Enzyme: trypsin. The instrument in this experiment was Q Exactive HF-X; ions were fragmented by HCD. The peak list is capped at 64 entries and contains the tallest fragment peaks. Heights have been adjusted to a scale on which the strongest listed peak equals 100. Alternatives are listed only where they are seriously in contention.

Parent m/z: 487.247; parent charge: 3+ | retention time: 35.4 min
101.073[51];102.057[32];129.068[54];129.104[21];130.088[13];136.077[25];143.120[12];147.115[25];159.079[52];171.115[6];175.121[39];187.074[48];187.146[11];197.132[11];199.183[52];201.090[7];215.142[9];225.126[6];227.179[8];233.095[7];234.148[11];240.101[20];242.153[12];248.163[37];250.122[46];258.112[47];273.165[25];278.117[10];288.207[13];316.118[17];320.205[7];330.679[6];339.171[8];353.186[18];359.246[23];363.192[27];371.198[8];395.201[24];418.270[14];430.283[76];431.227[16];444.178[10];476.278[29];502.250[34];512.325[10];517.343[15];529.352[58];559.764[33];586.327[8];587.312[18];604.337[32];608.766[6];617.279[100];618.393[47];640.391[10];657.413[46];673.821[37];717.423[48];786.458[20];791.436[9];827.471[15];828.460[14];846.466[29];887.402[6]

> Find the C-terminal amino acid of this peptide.
R (arginine).

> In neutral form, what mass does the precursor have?
Subtract 1.00728 from the m/z and multiply the result by 3: 1458.719 Da.

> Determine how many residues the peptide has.
The peptide is 12 residues long.

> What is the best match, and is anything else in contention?
IIDDVDEDVRDR (prob. 99%)

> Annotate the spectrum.
102.06 → imm E
175.12 → y1
199.18 → a2
227.18 → b2
273.17 → y4²⁺
330.68 → y5²⁺
395.20 → y6²⁺
502.25 → y8²⁺
559.76 → y9²⁺
608.77 → y10-NH3²⁺
617.28 → y10²⁺
673.82 → y11²⁺
887.40 → y7-NH3
Apparently also in the isolation window: DAEQVAALR [z=2] - b2 187.07, y2 288.21, b3 316.12, y3 359.25, y4 430.28, b4 444.18, y5 529.35, y6 657.41, y7 786.46